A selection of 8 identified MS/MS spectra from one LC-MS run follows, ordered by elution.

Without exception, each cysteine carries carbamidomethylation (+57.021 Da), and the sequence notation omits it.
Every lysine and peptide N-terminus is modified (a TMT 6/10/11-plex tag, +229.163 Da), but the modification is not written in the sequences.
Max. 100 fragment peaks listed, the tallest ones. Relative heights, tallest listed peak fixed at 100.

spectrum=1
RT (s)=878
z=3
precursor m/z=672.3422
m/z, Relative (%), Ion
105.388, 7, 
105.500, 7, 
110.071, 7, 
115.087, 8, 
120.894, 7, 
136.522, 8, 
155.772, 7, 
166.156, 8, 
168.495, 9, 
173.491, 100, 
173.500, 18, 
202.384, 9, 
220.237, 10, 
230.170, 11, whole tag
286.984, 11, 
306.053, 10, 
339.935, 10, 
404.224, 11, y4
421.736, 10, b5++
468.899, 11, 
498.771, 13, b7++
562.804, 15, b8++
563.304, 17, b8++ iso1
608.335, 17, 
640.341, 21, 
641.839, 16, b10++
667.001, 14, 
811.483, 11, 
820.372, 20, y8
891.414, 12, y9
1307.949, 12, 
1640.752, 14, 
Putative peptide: RAEQQGPQASAEEAGTR (good)
Elemental formula: C78[13C]4H136N27[15N]O31
Intensity explained: 27%
Bonds covered: 6 of 16
Stretches of unproven order: R1-Q5, G6-P7, A11-E13, A14-R17

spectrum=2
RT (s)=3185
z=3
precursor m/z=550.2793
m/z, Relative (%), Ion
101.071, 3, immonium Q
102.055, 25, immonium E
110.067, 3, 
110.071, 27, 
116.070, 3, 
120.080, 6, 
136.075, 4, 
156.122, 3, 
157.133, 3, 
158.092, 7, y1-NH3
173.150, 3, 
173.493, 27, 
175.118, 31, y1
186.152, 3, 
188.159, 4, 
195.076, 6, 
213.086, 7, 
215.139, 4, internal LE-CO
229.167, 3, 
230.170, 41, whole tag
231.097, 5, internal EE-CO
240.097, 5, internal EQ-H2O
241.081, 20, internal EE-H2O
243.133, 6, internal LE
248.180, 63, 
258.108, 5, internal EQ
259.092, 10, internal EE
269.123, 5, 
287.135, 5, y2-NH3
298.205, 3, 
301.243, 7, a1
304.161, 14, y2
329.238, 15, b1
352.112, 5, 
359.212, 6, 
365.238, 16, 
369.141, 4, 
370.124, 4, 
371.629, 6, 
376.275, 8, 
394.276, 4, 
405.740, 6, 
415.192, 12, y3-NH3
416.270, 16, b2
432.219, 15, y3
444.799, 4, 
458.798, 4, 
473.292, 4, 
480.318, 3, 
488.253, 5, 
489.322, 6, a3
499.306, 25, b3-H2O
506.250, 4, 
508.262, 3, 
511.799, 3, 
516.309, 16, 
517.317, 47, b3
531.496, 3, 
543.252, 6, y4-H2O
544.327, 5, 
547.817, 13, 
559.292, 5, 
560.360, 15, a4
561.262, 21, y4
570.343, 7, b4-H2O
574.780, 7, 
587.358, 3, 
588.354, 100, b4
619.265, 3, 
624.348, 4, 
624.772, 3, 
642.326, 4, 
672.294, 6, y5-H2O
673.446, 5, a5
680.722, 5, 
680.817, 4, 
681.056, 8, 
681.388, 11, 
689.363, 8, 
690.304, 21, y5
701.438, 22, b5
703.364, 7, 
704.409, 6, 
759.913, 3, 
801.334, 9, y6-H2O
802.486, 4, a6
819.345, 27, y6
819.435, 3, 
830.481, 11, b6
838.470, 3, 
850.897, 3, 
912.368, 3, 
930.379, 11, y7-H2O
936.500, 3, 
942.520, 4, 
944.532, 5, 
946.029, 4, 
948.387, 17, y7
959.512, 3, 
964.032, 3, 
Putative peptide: VSTALEEEEQER (firm)
Elemental formula: C65[13C]4H114N17[15N]O28
Intensity explained: 60%
Bonds covered: 11 of 11
Stretches of unproven order: none

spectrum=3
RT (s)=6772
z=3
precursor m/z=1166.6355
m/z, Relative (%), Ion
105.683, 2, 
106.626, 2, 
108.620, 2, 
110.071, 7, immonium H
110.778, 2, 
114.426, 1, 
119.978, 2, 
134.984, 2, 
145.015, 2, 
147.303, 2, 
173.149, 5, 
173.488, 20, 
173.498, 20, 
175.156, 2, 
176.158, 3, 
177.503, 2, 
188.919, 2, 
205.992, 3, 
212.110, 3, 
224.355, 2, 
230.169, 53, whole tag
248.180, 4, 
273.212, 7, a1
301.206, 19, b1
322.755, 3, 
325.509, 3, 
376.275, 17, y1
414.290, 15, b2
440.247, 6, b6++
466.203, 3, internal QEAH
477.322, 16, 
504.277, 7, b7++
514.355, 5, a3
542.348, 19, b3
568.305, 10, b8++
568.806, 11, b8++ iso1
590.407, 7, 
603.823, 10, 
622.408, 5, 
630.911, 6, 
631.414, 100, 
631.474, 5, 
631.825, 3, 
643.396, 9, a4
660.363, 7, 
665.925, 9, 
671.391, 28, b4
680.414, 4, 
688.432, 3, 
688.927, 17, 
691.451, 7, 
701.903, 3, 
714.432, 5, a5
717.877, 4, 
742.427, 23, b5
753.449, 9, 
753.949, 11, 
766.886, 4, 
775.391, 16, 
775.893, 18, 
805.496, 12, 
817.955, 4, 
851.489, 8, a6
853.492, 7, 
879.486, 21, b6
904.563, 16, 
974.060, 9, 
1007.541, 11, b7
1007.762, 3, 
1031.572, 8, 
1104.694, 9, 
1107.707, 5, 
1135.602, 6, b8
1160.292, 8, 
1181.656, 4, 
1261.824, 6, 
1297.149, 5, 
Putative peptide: ALQEAHQQTLDDLQAEEDKVNSLSK (good)
Elemental formula: C141[13C]12H252N37[15N]3O52
Intensity explained: 39%
Bonds covered: 9 of 24
Stretches of unproven order: T9-S24

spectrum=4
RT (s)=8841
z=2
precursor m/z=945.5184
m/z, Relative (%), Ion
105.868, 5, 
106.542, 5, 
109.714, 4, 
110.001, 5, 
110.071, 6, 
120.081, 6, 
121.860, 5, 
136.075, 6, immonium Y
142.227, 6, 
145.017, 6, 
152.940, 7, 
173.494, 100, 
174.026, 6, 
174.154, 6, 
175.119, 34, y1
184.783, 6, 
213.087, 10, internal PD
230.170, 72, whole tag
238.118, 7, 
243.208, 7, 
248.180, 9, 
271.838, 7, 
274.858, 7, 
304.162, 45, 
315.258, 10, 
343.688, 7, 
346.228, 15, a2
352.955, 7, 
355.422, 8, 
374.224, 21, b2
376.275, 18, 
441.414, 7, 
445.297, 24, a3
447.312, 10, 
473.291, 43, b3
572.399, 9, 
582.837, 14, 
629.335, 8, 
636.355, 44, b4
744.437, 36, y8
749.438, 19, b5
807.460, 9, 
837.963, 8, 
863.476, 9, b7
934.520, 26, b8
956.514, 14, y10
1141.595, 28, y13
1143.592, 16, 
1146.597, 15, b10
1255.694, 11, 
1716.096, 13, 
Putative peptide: GSVYIGGAPDVAALTGGR (good)
Elemental formula: C80[13C]4H137N22[15N]O26
Intensity explained: 50%
Bonds covered: 8 of 17
Stretches of unproven order: G1-S2, P9-D10, V11-G17

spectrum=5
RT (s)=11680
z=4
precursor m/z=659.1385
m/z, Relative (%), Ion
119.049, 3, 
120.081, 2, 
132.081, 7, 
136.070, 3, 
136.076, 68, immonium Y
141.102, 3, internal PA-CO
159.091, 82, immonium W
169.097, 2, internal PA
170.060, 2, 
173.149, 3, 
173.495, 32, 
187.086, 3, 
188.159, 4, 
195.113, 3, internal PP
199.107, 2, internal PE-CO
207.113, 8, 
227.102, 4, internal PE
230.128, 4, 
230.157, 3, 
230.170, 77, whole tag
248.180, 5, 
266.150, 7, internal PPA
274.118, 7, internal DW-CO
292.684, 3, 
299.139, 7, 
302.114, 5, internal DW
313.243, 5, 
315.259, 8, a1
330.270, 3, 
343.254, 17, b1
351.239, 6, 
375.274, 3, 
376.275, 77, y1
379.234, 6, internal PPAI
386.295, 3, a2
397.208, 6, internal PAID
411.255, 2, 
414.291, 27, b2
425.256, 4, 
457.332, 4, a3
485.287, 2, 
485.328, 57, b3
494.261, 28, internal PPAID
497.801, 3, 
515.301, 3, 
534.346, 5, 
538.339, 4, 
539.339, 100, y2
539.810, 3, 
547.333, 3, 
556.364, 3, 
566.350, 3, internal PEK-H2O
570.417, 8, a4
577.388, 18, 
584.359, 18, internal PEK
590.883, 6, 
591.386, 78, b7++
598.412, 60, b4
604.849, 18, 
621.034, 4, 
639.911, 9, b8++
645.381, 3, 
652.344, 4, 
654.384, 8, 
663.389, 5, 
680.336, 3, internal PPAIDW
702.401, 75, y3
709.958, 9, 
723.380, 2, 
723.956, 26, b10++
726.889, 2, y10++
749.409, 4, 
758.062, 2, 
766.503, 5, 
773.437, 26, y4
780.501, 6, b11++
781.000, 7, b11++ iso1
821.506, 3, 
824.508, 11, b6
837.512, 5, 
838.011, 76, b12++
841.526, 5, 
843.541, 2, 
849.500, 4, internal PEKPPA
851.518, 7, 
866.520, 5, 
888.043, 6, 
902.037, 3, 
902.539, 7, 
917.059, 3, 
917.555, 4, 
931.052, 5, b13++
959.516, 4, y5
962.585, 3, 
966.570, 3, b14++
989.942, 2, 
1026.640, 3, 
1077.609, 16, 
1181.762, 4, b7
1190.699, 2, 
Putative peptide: LAALPEKPPAIDWAYYK (firm)
Elemental formula: C119[13C]12H200N23[15N]3O30
Intensity explained: 77%
Bonds covered: 14 of 16
Stretches of unproven order: P5-E6, P9-A10

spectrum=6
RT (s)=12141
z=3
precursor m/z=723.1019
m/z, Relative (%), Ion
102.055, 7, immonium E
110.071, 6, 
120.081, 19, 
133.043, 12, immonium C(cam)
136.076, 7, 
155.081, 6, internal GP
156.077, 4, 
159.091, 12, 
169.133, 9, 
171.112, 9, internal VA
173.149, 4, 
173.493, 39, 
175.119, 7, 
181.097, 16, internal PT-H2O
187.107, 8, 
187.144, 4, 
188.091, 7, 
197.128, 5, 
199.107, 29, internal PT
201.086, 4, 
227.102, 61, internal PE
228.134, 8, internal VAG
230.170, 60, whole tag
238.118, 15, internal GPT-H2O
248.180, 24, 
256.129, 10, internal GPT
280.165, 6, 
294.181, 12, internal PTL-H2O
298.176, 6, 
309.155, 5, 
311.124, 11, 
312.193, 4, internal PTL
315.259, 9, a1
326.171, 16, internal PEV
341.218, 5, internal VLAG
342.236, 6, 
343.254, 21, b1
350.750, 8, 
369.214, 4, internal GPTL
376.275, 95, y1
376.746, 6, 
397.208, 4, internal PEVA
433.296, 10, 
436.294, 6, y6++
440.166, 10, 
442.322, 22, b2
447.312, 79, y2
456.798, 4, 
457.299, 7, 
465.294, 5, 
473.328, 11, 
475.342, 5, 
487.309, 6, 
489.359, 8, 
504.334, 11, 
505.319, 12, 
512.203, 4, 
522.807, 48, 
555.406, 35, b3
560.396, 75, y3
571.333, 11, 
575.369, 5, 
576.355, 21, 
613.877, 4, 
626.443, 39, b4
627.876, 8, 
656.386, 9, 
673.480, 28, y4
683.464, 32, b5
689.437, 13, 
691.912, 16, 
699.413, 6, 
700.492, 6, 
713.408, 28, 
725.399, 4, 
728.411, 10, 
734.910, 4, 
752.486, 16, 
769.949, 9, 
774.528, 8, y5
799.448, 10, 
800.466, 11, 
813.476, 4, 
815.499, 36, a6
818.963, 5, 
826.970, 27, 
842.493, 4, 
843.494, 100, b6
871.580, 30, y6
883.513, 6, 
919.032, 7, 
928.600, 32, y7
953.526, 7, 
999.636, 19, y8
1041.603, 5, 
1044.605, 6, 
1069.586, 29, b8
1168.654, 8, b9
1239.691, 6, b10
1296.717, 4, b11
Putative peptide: IVLAGCPEVAGPTLLAK (firm)
Elemental formula: C93[13C]8H173N21[15N]2O26S
Intensity explained: 62%
Bonds covered: 15 of 16
Stretches of unproven order: P7-E8

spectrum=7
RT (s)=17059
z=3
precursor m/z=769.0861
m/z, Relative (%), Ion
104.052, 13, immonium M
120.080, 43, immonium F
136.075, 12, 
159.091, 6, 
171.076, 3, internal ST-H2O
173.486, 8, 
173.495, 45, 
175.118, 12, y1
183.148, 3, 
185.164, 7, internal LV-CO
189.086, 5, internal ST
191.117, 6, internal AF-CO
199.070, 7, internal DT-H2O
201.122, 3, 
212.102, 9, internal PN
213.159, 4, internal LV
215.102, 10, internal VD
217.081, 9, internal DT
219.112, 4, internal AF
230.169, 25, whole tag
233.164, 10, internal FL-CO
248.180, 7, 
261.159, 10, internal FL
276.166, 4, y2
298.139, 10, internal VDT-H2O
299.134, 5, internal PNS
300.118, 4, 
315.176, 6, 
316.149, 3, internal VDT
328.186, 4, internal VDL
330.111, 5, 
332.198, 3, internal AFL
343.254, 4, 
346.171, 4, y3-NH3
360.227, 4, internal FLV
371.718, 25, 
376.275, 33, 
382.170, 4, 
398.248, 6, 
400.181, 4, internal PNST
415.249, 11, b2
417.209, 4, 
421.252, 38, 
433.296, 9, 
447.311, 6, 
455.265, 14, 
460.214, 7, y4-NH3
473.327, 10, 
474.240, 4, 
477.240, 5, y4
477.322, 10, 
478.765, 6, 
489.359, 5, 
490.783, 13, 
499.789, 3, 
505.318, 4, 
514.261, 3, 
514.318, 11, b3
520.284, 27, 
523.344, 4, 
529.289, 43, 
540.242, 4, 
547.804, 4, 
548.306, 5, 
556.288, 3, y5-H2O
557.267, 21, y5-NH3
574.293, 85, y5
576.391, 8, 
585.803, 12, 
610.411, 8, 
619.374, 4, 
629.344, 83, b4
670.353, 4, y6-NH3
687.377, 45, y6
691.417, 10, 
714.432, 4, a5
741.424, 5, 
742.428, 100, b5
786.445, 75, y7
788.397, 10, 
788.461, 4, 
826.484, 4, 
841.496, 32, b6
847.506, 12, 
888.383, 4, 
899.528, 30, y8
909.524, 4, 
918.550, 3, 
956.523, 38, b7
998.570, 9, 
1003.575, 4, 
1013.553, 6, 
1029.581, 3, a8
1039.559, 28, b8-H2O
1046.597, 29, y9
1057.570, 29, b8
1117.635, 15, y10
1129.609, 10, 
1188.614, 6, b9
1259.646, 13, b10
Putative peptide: GQVDLVDTMAFLVIPNSTR (firm)
Elemental formula: C99[13C]4H170N25[15N]O31S
Intensity explained: 64%
Bonds covered: 16 of 18
Stretches of unproven order: G1-Q2, N16-S17

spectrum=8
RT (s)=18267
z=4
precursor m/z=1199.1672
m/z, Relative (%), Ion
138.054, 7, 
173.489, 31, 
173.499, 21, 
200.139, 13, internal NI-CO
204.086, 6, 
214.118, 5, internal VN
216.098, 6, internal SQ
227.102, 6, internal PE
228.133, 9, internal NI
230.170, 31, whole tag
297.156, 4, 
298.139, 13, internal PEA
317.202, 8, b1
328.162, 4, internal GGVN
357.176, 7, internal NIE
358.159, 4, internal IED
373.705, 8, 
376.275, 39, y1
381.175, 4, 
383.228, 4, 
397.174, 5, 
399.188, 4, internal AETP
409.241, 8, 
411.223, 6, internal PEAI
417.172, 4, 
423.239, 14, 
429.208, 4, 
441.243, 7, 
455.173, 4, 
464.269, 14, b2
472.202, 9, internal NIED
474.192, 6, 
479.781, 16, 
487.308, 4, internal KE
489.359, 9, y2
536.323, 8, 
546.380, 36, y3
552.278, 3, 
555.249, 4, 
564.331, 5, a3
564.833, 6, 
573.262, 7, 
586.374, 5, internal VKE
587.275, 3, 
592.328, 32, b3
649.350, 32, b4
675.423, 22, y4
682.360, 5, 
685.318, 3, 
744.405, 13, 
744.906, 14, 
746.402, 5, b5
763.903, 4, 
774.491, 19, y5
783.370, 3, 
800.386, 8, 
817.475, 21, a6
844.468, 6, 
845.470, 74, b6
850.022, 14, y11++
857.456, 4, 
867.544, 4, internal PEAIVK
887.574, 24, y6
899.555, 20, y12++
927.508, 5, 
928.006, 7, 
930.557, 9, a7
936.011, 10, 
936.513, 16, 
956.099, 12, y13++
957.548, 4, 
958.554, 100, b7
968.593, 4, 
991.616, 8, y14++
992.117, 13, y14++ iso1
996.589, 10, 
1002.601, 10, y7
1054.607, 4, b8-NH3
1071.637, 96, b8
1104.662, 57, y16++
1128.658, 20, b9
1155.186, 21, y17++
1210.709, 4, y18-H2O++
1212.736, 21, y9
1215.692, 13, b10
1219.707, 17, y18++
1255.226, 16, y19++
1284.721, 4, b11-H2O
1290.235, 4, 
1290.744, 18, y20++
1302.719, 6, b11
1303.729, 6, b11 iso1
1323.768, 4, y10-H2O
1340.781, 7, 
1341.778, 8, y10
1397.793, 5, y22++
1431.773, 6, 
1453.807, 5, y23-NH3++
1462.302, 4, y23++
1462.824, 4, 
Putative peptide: SFQGPVLIGSSQGGVNIEDVAAETPEAIVKEPIDIVEGIK (firm)
Elemental formula: C206[13C]12H357N48[15N]3O68
Intensity explained: 76%
Bonds covered: 31 of 39
Stretches of unproven order: Q12-I17, D19-V20, P25-E26, P32-I33

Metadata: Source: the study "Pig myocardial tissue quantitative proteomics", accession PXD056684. Taxon: Sus scrofa domesticus. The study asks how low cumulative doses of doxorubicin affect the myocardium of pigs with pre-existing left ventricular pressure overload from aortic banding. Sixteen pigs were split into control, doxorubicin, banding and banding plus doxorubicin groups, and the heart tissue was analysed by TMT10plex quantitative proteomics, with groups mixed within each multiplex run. Sample conditions: strain: Large White; material: myocardial tissue. Cleavage enzyme: trypsin. Data were collected with HCD fragmentation on Orbitrap Fusion.